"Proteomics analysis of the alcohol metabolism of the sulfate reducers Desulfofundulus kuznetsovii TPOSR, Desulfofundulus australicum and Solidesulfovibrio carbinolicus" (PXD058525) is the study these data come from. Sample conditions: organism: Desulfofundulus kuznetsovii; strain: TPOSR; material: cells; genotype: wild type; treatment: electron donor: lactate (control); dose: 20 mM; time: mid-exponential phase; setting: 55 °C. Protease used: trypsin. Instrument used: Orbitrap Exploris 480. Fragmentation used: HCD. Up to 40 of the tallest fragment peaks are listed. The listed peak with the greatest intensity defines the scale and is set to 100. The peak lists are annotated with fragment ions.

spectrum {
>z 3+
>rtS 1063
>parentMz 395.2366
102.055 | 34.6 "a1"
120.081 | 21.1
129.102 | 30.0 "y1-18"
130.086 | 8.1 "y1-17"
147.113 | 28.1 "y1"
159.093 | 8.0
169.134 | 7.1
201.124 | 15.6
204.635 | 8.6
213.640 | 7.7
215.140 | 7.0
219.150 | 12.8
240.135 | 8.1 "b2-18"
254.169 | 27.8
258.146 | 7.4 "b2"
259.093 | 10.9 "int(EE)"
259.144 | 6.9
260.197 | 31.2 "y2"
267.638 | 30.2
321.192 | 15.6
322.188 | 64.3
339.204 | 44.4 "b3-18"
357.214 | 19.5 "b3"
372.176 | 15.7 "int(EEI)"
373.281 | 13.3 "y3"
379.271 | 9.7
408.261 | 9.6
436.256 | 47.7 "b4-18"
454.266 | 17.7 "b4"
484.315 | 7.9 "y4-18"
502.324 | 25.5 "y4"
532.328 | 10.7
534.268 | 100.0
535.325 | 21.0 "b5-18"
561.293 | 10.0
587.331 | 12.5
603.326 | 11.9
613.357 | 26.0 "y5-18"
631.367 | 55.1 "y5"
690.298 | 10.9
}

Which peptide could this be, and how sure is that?
EKVPVEEILK (confidence 99%)